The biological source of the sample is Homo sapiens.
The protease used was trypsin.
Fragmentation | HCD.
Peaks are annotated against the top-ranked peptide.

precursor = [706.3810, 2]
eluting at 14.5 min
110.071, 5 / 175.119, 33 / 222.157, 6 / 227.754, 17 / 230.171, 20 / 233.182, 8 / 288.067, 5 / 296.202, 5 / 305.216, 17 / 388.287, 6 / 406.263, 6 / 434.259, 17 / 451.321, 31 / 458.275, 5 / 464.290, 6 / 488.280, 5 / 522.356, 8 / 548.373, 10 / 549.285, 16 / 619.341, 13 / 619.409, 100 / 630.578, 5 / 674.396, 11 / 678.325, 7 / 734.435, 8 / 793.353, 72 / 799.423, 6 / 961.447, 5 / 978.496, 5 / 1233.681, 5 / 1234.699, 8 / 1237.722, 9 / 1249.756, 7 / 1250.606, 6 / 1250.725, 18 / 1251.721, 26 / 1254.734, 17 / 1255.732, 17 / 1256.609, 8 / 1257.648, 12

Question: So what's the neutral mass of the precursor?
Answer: It comes to 1410.747 Da, via (m/z − 1.00728) × 2.

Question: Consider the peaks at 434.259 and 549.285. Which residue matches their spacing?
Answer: The distance between the peaks is 115.026, which fits the residue mass of aspartate (D), 115.027.

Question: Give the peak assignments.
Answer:
m/z 451.321: y1
m/z 522.356: y2
m/z 619.409: y3
m/z 734.435: y4
m/z 978.496: y6
m/z 434.259: b1
m/z 549.285: b2
m/z 678.325: b3
m/z 793.353: b4
m/z 961.447: b6
m/z 406.263: a1
m/z 305.216: tag ion

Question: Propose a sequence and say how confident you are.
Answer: [+304.2071]-EDEDPAK[+304.2071]
Assignment confidence: very strong, 99%
Also possible: none in contention